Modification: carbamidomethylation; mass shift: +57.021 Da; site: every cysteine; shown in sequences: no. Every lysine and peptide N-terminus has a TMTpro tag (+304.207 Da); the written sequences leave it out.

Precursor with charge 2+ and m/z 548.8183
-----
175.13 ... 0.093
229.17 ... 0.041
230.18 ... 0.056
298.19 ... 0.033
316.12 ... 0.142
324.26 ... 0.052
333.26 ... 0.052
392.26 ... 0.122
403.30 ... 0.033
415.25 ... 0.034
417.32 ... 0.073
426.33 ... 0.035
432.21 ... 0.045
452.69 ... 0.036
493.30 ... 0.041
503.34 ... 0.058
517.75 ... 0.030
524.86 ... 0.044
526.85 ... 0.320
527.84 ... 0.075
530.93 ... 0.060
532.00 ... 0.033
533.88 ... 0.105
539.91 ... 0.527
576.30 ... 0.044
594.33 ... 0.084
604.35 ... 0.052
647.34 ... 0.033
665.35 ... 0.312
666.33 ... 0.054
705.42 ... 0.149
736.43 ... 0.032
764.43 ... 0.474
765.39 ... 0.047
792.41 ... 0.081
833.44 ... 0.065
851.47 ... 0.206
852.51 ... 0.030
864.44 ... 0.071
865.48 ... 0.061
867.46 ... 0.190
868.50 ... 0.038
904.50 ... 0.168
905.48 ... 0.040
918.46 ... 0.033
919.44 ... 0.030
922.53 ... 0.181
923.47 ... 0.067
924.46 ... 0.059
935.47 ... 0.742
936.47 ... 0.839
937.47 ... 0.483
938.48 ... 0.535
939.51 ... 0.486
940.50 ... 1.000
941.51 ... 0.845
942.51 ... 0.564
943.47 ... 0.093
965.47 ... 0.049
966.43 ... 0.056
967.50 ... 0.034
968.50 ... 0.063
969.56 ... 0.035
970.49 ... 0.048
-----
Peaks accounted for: y(1) +R at 175.13, y(3) +SA at 333.26, y(4) +V at 432.21, y(5) +A at 503.34, y(6) +T at 604.35, y(7) +T at 705.42, b(1) +S at 392.26, b(2) +T at 493.30, b(3) +T at 594.33, b(4) +A at 665.35, b(5) +V at 764.43, b(6) +S at 851.47, b(7) +A at 922.53, y(2)-NH3 at 229.17, y(3)-NH3 at 316.12, y(4)-NH3 at 415.25, b(3)-H2O at 576.30, b(4)-H2O at 647.34, b(6)-H2O at 833.44, b(7)-H2O at 904.50, a(5) at 736.43, parent-H2O(2+) at 539.91, b(4)+i at 666.33, b(5)+i at 765.39, b(6)+i at 852.51, b(7)-H2O+i at 905.48, b(7)+i at 923.47
Sequence: STTAVSAR
Certainty: 0.99
PTMs: only the fixed ones; Molecular formula: C39[13C]7H82N12[15N]2O16; Error: +1.1 ppm; Matched intensity: 30%; Cleavages seen: 7 of 7; Taxon: Rattus norvegicus; Observed mass: 1095.622 Da; Stretches of unproven order: none

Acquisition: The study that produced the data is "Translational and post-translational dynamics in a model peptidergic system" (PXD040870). Organism of origin: Rattus norvegicus. Sample conditions: strain: Sprague Dawley; material: supraoptic nucleus (neuronal cell bodies); group: treatments mixed within TMT plex: control and 48 h water deprivation; fraction: 13. The digest was prepared with trypsin. Instrument: Orbitrap Fusion Lumos, CID. MS2 resolution: low (0.5 m/z tolerance).